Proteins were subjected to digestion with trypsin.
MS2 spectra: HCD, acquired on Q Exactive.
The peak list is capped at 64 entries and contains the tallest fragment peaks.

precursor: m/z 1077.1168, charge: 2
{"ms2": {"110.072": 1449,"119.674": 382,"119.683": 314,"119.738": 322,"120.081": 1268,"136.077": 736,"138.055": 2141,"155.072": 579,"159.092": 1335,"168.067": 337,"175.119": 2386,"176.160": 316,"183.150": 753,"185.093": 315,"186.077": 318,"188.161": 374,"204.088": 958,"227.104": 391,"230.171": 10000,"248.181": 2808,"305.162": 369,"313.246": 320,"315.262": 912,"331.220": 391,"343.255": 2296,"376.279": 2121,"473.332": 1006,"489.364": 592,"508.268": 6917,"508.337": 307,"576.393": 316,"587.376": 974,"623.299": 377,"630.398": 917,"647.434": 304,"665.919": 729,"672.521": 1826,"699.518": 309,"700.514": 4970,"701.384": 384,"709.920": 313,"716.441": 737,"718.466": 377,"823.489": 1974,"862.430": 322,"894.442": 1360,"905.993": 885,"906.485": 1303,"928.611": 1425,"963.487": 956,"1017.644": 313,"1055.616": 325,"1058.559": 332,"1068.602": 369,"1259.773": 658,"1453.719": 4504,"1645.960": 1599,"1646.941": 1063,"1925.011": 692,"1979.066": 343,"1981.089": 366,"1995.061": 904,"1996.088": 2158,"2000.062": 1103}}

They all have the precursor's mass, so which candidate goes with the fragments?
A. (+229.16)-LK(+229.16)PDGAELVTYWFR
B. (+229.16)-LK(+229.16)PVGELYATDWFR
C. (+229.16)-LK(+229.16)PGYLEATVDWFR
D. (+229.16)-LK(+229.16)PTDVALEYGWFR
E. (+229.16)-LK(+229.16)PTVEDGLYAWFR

Answer: C

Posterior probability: 0.99
Peak labels:
m/z 230.171: whole tag
m/z 508.268: y3
m/z 700.514: b2
m/z 1453.719: y12
m/z 175.119: y1
m/z 343.255: b1
m/z 823.489: b11²⁺
m/z 672.521: a2
m/z 1645.960: b11
m/z 894.442: y7
m/z 159.092: imm W
m/z 120.081: imm F
m/z 630.398: b7²⁺
m/z 315.262: a1
m/z 905.993: y13²⁺
m/z 716.441: b9²⁺
m/z 136.077: imm Y
m/z 665.919: b8²⁺
m/z 1259.773: b7
m/z 623.299: y4
m/z 305.162: y2-NH3
m/z 1068.602: precursor-NH3²⁺
m/z 1979.066: b13
m/z 1017.644: b5